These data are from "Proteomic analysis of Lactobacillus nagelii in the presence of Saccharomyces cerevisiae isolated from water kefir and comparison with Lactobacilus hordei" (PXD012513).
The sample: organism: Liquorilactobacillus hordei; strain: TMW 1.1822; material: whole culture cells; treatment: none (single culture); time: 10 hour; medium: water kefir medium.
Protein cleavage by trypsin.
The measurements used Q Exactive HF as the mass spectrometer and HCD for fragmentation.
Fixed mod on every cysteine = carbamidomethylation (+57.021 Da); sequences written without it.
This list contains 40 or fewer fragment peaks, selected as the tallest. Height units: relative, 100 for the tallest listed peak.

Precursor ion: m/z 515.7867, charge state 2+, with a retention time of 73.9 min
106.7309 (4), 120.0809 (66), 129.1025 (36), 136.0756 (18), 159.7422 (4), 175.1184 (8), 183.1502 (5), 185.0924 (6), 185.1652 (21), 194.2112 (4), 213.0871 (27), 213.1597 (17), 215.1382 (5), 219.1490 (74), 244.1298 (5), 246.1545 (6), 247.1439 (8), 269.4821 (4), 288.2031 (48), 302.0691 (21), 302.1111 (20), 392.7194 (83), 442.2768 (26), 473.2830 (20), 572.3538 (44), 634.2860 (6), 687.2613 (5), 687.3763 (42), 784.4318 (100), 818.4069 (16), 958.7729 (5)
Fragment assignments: {"y1": 175.1184, "y2": 246.1545, "y4": 473.2830, "y5": 572.3538, "y6": 687.3763, "y7": 784.4318, "y7++": 392.7194, "b2": 247.1439, "a2": 219.1490, "PD-CO internal": 185.0924, "PD internal": 213.0871, "imm(F)": 120.0809}
Sequence: VFPDVNIAR - 99%
Monoisotopic mass: 1029.5607 Da | Precursor mass error: -1.8 ppm | Bond coverage: 6 of 8 | Protein's organism: Liquorilactobacillus hordei | Neutral mass: 1029.559 Da | Order not fixed by the main ion series: V1-F2, N6-I7